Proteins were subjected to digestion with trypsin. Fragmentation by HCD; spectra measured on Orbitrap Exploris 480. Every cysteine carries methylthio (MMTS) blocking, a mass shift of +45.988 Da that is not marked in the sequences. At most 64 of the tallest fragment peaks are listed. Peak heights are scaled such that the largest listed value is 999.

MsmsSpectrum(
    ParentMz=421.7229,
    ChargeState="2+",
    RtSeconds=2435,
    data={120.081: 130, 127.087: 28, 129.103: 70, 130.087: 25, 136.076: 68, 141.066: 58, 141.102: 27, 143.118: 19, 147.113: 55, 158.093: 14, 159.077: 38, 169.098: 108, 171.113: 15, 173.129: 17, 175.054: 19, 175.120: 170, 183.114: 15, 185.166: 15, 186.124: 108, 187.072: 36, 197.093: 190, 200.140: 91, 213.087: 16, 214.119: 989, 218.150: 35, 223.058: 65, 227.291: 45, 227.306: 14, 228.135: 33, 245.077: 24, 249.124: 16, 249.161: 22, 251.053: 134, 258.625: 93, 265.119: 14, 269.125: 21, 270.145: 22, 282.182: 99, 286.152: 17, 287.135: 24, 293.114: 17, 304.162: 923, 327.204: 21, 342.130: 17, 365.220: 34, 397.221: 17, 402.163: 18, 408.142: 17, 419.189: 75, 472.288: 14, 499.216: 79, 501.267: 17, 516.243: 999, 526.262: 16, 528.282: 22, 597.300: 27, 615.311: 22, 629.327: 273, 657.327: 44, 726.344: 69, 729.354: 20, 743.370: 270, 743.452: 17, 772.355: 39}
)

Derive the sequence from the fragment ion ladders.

Precursor m/z 421.7229 at 2+ works out to 841.431 Da neutral mass.

y series | from C-terminus | start H2O + H+ (19.018):
y1 175.120: +156.102 = R
y2 304.162: +129.042 = E
y3 419.189: +115.027 = D
y4 516.243: +97.054 = P
y5 629.327: +113.084 = L/I
y6 743.370: +114.043 = N
MH+ - last y ion: 99.07 = V

For the b series, read from the N-terminus and start from a proton (1.007):
b2 214.119: +213.112 = a mass that would fit G + R, or N + V
b3 327.204: +113.085 = L/I

VNIPDER is the matched peptide, and its calculated mass is 841.429 Da. Caveat: nothing in these steps tells L from I.

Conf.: 99%
Fragment ions:
- 175.120: y(1)+ +R
- 304.162: y(2)+ +E
- 419.189: y(3)+ +D
- 516.243: y(4)+ +P
- 258.625: y(4)++
- 629.327: y(5)+ +I
- 743.370: y(6)+ +N
- 214.119: b(2)+ +VN
- 327.204: b(3)+ +I
- 158.093: y(1)-NH3+
- 286.152: y(2)-H2O+
- 287.135: y(2)-NH3+
- 402.163: y(3)-NH3+
- 499.216: y(4)-NH3+
- 726.344: y(6)-NH3+
- 197.093: b(2)-NH3+
- 186.124: a(2)+
- 200.140: int. NI-CO
- 213.087: int. PD
- 228.135: int. NI
- 245.077: int. DE
- 342.130: int. PDE